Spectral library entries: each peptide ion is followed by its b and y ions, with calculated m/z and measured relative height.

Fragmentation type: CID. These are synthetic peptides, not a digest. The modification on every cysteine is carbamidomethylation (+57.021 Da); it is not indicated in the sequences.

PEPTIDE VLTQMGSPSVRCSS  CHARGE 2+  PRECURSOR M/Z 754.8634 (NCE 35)
314.207 : 5.00 [b3+]
353.113 : 5.00 [y3+]
442.266 : 5.00 [b4+]
468.714 : 1.00 [y9++]
509.214 : 50.00 [y4+]
573.307 : 18.99 [b5+]
578.811 : 5.00 [b11++]
598.263 : 9.00 [y11++]
608.282 : 6.00 [y5+]
630.328 : 12.00 [b6+]
648.787 : 31.01 [y12++]
658.826 : 17.00 [b12++]
695.314 : 12.00 [y6+]
702.342 : 30.00 [b13++]
705.329 : 9.00 [y13++]
717.360 : 29.00 [b7+]
792.367 : 100.00 [y7+]
879.399 : 33.01 [y8+]
901.445 : 2.00 [b9+]
936.420 : 68.99 [y9+]
1000.513 : 13.00 [b10+]
1067.461 : 31.01 [y10+]
1156.614 : 9.00 [b11+]
1195.519 : 11.00 [y11+]
1296.567 : 2.00 [y12+]
1316.645 : 3.00 [b12+]

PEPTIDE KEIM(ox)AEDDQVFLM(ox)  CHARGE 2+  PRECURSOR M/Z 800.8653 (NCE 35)
279.137 : 22.00 [y2+]
371.229 : 3.00 [b3+]
426.206 : 41.99 [y3+]
474.703 : 1.00 [b8++]
518.264 : 9.00 [b4+]
525.274 : 11.00 [y4+]
538.732 : 2.00 [b9++]
588.266 : 6.00 [b10++]
589.301 : 9.00 [b5+]
653.333 : 17.00 [y5+]
661.800 : 33.01 [b11++]
718.342 : 7.00 [b12++]
718.344 : 81.98 [b6+]
768.360 : 71.00 [y6+]
833.371 : 16.00 [b7+]
883.387 : 15.00 [y7+]
948.398 : 8.00 [b8+]
1012.429 : 4.00 [y8+]
1076.456 : 17.00 [b9+]
1083.466 : 9.00 [y9+]
1175.525 : 100.00 [b10+]
1230.502 : 4.00 [y10+]
1322.593 : 68.99 [b11+]
1343.586 : 3.00 [y11+]
1435.677 : 56.98 [b12+]

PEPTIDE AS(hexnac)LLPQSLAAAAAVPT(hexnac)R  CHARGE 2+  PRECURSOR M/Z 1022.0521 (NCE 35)
576.299 : 100.00 [y3+]
588.324 : 2.00 [b4+]
615.838 : 1.00 [y11++]
675.367 : 16.00 [y4+]
685.377 : 5.00 [b5+]
728.394 : 4.00 [y13++]
746.404 : 10.00 [y5+]
784.936 : 1.00 [y14++]
817.441 : 8.00 [y6+]
888.479 : 7.00 [y7+]
900.467 : 1.00 [b7+]
959.516 : 5.00 [y8+]
1013.551 : 1.00 [b8+]
1030.553 : 4.00 [y9+]
1143.637 : 1.00 [y10+]
1155.626 : 1.00 [b10+]
1230.669 : 2.00 [y11+]
1455.780 : 16.00 [y13+]
1467.805 : 4.00 [b14+]
1568.864 : 2.00 [y14+]

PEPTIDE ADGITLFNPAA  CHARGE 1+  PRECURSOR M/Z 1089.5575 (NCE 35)
372.188 : 6.00 [y4+]
458.225 : 2.00 [b5+]
519.256 : 5.00 [y5+]
571.309 : 11.00 [b6+]
632.340 : 6.00 [y6+]
718.377 : 25.00 [b7+]
733.388 : 15.00 [y7+]
832.420 : 100.00 [b8+]
903.493 : 6.00 [y9+]
929.473 : 9.00 [b9+]
1000.510 : 33.01 [b10+]
1018.520 : 1.00 [y10+]

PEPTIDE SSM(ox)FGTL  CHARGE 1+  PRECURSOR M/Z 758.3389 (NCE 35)
322.107 : 14.00 [b3+]
437.239 : 18.01 [y4+]
469.175 : 22.00 [b4+]
526.197 : 32.01 [b5+]
584.275 : 26.00 [y5+]
627.244 : 100.00 [b6+]
671.307 : 2.00 [y6+]